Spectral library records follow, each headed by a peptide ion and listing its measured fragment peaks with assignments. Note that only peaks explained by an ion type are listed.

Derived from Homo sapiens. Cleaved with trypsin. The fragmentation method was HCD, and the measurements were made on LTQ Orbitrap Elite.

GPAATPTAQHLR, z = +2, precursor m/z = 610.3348
127.09	298	a2
141.10	82	internal PA-CO
155.08	362	b2
169.10	123	internal PA
171.11	87	internal TP-CO
173.09	34	internal AT
175.12	112	y1
181.10	40	internal TP-H2O
198.12	47	a3
199.11	27	internal TP
208.11	78	b3-H2O
226.12	329	b3
240.14	62	internal PAA
251.15	29	internal HL
269.16	132	a4
288.20	44	y2
297.16	72	b4
370.21	52	a5
380.19	79	b5-H2O
398.20	73	b5
408.24	68	y3-NH3
411.73	90	y7^2
425.26	59	y3
488.77	28	y9-H2O^2
535.26	49	internal PTAQH
624.36	74	y5
648.35	50	internal PTAQHL
725.41	91	y6
804.45	33	y7-H2O
805.44	98	y7-NH3
822.46	999	y7
923.51	240	y8
976.53	44	y9-H2O
994.55	152	y9
1047.57	38	y10-H2O
1065.58	119	y10
Match confidence: almost certain